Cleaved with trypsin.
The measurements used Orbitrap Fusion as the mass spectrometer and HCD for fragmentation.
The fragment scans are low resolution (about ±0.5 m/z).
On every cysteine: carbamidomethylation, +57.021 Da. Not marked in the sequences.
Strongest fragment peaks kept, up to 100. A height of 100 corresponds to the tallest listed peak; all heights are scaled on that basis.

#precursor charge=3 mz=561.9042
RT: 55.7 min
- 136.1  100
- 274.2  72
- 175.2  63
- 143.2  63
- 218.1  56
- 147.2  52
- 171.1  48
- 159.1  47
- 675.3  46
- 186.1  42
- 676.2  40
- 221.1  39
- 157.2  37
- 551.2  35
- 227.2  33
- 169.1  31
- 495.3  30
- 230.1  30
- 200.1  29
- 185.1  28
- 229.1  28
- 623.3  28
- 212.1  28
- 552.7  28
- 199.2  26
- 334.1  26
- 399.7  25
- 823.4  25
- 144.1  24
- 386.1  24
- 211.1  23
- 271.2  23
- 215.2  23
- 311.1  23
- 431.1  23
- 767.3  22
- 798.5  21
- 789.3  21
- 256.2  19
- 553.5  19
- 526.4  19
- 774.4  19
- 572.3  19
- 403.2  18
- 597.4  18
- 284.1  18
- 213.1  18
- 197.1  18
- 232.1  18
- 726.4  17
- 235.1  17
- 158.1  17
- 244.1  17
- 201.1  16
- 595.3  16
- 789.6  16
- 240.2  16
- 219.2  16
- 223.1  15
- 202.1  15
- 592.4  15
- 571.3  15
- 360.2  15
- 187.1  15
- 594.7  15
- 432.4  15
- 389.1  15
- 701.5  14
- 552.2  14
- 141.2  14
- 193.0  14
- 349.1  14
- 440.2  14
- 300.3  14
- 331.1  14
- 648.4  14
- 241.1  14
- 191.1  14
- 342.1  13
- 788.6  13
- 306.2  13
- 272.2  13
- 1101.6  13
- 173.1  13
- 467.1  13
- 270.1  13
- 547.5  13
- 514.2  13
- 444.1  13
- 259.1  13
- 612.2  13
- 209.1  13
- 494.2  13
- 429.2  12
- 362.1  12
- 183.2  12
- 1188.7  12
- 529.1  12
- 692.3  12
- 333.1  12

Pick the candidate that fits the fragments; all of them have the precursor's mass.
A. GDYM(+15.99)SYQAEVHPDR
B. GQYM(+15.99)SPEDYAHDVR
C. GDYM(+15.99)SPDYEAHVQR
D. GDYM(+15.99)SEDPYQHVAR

Choice B (GQYM(+15.99)SPEDYAHDVR). Matched fragment ions of the b and y series: 5 for A, 12 for B, 5 for C and 3 for D.

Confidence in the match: firm
Assigned peaks:
136.1,imm(Y)
157.2,y1-H2O
169.1,b2-NH3
175.2,y1
186.1,b2
256.2,y2-H2O
274.2,y2
331.1,b3-H2O
349.1,b3
389.1,y3
526.4,y4
551.2,y9++
594.7,y10++
597.4,y5
648.4,b11++
1101.6,y9